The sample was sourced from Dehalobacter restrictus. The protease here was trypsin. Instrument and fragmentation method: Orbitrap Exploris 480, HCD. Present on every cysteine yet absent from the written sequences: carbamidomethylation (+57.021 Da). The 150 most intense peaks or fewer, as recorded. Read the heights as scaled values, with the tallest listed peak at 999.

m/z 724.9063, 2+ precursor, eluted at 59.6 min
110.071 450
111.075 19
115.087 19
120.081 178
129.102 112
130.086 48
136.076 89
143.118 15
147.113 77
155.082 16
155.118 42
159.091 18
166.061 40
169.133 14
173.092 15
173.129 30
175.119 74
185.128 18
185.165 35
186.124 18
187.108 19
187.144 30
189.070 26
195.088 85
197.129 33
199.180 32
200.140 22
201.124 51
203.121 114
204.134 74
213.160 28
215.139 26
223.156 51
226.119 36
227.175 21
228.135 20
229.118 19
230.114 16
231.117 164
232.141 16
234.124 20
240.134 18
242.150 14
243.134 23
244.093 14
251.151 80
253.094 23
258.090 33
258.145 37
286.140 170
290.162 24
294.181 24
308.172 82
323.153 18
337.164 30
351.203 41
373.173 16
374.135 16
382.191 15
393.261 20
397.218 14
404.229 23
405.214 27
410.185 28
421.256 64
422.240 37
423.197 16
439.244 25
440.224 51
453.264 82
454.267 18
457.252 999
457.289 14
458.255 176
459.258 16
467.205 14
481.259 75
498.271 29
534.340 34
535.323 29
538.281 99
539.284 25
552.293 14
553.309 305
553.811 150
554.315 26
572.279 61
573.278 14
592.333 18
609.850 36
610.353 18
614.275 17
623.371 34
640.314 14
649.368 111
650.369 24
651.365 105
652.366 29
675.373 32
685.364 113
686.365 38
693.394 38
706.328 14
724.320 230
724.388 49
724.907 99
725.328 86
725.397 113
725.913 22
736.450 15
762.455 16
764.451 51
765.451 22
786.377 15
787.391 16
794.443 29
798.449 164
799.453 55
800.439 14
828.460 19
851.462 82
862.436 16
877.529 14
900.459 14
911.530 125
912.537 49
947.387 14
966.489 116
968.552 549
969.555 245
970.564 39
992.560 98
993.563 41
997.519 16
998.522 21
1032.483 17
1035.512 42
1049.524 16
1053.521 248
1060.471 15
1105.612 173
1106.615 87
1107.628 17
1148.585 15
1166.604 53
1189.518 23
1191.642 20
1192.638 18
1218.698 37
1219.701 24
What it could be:
* VMIHGLILDPQGR (0.99)
Chemical formula: C64H109N19O17S
Monoisotopic mass: 1447.7970 Da
Share of listed intensity explained: 62%
From protein: Valine--tRNA ligase (valS, A0A857DKL6)
Location: 514-526
Peaks accounted for: 110.07: immonium H, 111.08: immonium H 13C, 175.12: y1, 195.09: int. HG, 199.18: int. LI-28, 201.12: int. LD-28, 203.12: a2, 223.16: int. IH-28, 226.12: int. PQ, 227.18: int. LI, 229.12: int. LD, 231.12: b2, 232.14: y2, 251.15: int. IH, 308.17: int. IHG, 382.19: int. MIH, 421.26: int. IHGL, 439.24: y4-18, 440.22: y4-17, 453.26: a4, 454.27: a4 13C, 457.25: y4, 458.26: y4 13C, 459.26: y4 13C2, 481.26: b4, 538.28: b5, 539.28: b5 13C, 553.31: y10^2, 553.81: y10^2 13C, 554.32: y10^2 13C2, 572.28: y5, 573.28: y5 13C, 609.85: y11^2, 610.35: y11^2 13C, 623.37: a6, 651.37: b6, 652.37: b6 13C, 675.37: y12^2, 685.36: y6, 686.37: y6 13C, 724.91: precursor^2, 736.45: a7, 764.45: b7, 765.45: b7 13C, 798.45: y7, 799.45: y7 13C, 877.53: b8, 911.53: y8, 912.54: y8 13C, 968.55: y9, 969.56: y9 13C, 970.56: y9 13C2, 992.56: b9, 993.56: b9 13C, 1105.61: y10, 1106.62: y10 13C, 1107.63: y10 13C2, 1218.70: y11, 1219.70: y11 13C